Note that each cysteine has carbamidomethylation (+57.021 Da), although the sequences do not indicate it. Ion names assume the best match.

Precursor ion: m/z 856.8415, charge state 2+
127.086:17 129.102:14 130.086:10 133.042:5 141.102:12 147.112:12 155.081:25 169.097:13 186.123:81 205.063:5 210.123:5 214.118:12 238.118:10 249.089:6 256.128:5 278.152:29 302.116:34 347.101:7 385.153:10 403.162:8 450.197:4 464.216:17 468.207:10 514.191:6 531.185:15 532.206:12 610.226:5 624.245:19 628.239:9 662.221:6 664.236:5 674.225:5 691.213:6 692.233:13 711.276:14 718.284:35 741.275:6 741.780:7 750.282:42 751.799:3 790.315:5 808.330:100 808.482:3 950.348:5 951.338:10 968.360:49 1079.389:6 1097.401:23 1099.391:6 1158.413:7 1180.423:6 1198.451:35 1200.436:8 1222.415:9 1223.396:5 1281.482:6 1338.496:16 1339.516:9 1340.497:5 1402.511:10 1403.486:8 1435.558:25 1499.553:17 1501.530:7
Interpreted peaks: 147.112 is y1 +K | 278.152 is y2 +M | 464.216 is y4 +GE | 624.245 is y5 +C | 711.276 is y6 +S | 808.330 is y7 +P | 968.360 is y8 +C | 1097.401 is y9 +E | 1198.451 is y10 +T | 1402.511 is y12 +GM[+15.9949] | 1499.553 is y13 +P | 750.282 is y13^2+ | 214.118 is b2 +NV | 129.102 is y1-18 | 130.086 is y1-17 | 790.315 is y7-18 | 950.348 is y8-18 | 951.338 is y8-17 | 1079.389 is y9-18 | 1281.482 is y11-64 | 664.236 is y11-18^2+ | 1435.558 is y13-64 | 718.284 is y13-64^2+ | 741.275 is y13-18^2+ | 186.123 is a2 | 127.086 is internal-PG-28 | 155.081 is internal-PG | 205.063 is internal-GM[+15.9949] | 249.089 is internal-M[+15.9949]T | 302.116 is internal-PGM[+15.9949] | 347.101 is internal-CGE | 403.162 is internal-PGM[+15.9949]T | 531.185 is internal-PSCGE | 532.206 is internal-PGM[+15.9949]TE | 662.221 is internal-PSCGEM | 692.233 is internal-PGM[+15.9949]TEC | 133.042 is imm. C(cam) | 741.780 is y13-18^2+ iso1
Best hit: NVPGM[+15.9949]TECPSCGEMK [99%]
Calculated mass: 1711.6674 Da | Precursor mass error: +0.6 ppm | Bond coverage: 11 of 14 | Protein: Large ribosomal subunit protein bL32 (rpmF, O34687) | Species: Bacillus subtilis | Observed mass: 1711.668 Da

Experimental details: The sample material stems from Bacillus subtilis subsp. subtilis str. 168. Sample details: strain: 168 trp+; material: cells (intracellular proteins); extract: Lys-C digest; method: Q Exactive, HCD. The fragments were produced by HCD.